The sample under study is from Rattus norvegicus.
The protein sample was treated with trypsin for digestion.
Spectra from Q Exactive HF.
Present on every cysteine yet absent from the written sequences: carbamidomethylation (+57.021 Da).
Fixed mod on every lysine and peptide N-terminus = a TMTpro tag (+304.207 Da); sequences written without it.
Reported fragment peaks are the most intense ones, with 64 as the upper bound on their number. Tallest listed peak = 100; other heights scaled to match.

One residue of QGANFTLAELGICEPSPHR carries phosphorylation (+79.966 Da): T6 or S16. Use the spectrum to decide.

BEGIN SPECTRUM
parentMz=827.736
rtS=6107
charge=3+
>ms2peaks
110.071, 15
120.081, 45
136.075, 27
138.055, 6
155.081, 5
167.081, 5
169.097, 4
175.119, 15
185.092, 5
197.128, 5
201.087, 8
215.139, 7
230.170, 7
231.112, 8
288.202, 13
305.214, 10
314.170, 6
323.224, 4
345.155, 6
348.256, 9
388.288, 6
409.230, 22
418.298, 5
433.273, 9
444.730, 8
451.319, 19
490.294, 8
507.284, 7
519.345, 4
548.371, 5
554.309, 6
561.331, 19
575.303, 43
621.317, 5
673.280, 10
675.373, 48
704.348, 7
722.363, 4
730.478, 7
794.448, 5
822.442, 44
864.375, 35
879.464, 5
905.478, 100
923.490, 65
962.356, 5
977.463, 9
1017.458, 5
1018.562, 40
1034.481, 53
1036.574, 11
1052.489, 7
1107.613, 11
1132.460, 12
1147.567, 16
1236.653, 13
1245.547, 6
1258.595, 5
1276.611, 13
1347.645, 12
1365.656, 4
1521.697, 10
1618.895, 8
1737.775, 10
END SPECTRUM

Modified at S16: QGANFTLAELGICEPS[Phospho]PHR. The modification must be on S16, not on T6, to fit b6+ at 923.490, y9+ at 1132.460 and b9+ at 1236.653.

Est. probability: 99%
Peak identities: Imm-H (110.071), Imm-F (120.081), y1+ (175.119), internal TL-H2O (197.128), internal AE (201.087), internal TL (215.139), intact tag (305.214), internal LAE (314.170), y3+ (409.230), b1+ (433.273), b2+ (490.294), b3+ (561.331), y5-H3PO4+ (575.303), y5+ (673.280), b4+ (675.373), y6-H3PO4+ (704.348), a5+ (794.448), b5+ (822.442), y7-H3PO4+ (864.375), b6-H2O+ (905.478), b6+ (923.490), y7+ (962.356), y8-H3PO4+ (977.463), b7-H2O+ (1018.562), y9-H3PO4+ (1034.481), b7+ (1036.574), b8+ (1107.613), y9+ (1132.460), y10-H3PO4+ (1147.567), b9+ (1236.653), y10+ (1245.547), y11-H3PO4+ (1276.611), y12-H3PO4+ (1347.645)